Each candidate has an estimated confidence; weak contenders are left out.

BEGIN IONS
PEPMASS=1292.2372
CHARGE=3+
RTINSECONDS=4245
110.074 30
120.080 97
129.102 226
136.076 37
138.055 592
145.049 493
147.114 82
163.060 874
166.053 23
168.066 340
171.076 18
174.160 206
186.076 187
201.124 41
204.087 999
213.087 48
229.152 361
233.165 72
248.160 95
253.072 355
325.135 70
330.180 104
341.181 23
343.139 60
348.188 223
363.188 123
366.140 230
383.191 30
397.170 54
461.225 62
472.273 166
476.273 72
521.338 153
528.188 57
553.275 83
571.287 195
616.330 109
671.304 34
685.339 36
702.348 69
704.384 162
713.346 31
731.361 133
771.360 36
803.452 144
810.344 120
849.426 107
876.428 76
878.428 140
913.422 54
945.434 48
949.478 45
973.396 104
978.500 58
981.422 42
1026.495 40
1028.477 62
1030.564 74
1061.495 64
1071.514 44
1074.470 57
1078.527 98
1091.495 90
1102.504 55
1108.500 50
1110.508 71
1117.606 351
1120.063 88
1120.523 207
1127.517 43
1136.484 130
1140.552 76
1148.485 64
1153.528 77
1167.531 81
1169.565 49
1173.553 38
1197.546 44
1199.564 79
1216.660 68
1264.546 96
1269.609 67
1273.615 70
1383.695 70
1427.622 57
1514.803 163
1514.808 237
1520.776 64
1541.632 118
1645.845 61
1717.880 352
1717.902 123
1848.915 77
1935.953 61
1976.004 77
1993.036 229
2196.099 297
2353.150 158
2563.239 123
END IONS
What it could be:
1) FISMPSNVSNIVDLLDTK plus an N-glycan near 1882 Da; its composition is open 90%
Observed mass: 3873.690 Da
Peak labels: immonium F at 120.080; y1-18 at 129.102; HexNAc fragment oxonium at 138.055; y1 at 147.114; HexNAc-2H2O oxonium at 168.066; HexNAc-H2O oxonium at 186.076; HexNAc oxonium at 204.087; a2 at 233.165; y2 at 248.160; b3-18 at 330.180; b3 at 348.188; y3 at 363.188; HexHexNAc oxonium at 366.140; b4-18 at 461.225; y4 at 476.273; Hex2HexNAc oxonium at 528.188; y6 at 704.384; y7 at 803.452; b8 at 876.428; y9 at 1030.564; y10 at 1117.606; b11-17 at 1173.553; y11 at 1216.660; y14 at 1514.808; y15 at 1645.845; Y0 at 1993.036; Y1 at 2196.099

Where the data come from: Proteins were digested with trypsin.